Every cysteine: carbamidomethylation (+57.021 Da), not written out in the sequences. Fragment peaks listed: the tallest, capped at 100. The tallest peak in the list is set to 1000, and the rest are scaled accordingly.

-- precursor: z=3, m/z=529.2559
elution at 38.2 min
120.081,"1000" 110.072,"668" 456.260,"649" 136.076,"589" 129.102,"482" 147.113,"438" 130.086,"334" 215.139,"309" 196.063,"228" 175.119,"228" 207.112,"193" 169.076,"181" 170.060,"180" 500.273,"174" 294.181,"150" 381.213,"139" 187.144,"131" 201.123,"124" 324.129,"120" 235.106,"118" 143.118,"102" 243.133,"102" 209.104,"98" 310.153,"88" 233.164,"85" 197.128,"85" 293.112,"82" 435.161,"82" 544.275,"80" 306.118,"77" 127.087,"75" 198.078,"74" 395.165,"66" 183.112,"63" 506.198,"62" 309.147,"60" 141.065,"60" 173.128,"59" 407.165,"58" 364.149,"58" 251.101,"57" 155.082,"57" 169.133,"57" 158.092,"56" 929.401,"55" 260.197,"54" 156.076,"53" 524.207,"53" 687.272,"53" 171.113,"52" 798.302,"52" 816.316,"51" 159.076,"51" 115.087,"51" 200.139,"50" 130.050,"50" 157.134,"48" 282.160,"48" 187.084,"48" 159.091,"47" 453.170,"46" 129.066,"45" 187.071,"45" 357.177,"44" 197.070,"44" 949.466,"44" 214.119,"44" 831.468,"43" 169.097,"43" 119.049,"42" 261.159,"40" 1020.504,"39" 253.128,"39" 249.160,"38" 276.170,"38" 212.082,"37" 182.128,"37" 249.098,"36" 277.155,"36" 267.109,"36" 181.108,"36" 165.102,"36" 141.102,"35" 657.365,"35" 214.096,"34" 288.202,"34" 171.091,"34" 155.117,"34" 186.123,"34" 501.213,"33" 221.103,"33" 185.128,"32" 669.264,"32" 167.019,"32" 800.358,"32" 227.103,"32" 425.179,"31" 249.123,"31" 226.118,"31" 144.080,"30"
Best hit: LEGEHAYEIYSFK
Probability correct: 0.99
Alternative assignments: none
PTMs: none | Formula: C74H104N16O23 | Calculated mass: 1584.7460 Da | Matched intensity: 47% | Cleavages seen: 9 of 12 | Observed mass: 1584.746 Da | Order not shown by the fragments: L1-E2, G3-H5
Explained peaks: {"110.072": "Imm-H", "120.081": "Imm-F", "129.102": "y1-H2O", "130.086": "y1-NH3", "136.076": "Imm-Y", "147.113": "y1", "215.139": "a2", "243.133": "b2", "276.170": "y2-H2O", "277.155": "y2-NH3", "294.181": "y2", "306.118": "int GEH-H2O", "324.129": "int GEH", "364.149": "int AYE", "381.213": "y3", "395.165": "int GEHA", "453.170": "int EGEH", "501.213": "int EHAY", "544.275": "y4", "657.365": "y5", "800.358": "b7", "929.401": "b8", "949.466": "y7", "1020.504": "y8"}

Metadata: Enzymatic digestion was performed using trypsin. Fragmentation was done with HCD.